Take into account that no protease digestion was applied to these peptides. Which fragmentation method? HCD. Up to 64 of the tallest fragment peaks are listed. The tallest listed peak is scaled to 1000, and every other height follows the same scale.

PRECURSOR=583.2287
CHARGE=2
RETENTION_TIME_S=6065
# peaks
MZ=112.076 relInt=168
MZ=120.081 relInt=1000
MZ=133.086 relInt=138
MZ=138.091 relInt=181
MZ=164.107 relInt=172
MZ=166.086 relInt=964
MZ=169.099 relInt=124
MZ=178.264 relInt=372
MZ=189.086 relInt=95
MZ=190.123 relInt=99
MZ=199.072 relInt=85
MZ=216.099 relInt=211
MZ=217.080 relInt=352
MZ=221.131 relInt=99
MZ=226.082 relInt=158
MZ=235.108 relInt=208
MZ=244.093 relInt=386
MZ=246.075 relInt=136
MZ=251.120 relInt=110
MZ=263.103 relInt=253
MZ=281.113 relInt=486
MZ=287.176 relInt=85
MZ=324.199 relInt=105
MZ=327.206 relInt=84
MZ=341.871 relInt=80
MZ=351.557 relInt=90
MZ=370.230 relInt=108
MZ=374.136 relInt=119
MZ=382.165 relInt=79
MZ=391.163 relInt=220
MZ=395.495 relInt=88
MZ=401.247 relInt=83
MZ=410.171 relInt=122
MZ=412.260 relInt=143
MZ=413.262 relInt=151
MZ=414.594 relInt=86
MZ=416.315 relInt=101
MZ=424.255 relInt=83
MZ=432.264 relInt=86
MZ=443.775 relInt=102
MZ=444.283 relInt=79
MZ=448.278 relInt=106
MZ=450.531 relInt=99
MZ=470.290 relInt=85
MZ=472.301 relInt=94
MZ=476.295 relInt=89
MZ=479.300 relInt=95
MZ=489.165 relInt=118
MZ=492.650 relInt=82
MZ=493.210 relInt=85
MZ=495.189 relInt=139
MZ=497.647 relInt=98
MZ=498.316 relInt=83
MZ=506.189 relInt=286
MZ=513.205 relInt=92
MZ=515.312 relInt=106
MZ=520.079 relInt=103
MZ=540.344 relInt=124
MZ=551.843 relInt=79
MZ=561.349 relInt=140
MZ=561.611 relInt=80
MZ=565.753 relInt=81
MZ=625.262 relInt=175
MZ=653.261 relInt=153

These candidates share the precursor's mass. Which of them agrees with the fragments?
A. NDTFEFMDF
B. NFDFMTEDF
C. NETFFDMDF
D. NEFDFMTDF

The answer is D, NEFDFMTDF.

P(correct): 99%
Fragment matches:
ion	m/z
imm F	120.081
y1	166.086
a2	216.099
b2-H2O	226.082
b2	244.093
y2-H2O	263.103
y2	281.113
b3-NH3	374.136
y3	382.165
b3	391.163
internal-FDF	410.171
b4-NH3	489.165
y4-H2O	495.189
b4	506.189
y4	513.205
a5	625.262
b5	653.261